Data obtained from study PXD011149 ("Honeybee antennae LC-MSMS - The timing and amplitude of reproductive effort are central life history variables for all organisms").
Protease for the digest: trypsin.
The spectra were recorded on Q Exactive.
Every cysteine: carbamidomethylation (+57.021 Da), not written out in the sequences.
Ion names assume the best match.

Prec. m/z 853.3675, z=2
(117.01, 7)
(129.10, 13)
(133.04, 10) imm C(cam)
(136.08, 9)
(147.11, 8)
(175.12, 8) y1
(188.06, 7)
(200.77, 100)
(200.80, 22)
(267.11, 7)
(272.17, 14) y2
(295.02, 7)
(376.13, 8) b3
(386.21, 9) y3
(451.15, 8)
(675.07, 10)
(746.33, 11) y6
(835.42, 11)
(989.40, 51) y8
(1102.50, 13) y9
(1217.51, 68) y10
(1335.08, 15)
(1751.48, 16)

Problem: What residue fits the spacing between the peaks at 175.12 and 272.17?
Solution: The residue matching the gap of 97.05 is proline (P), residue mass 97.05.

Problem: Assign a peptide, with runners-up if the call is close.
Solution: NTCIDINECAENPR
Posterior probability: 99%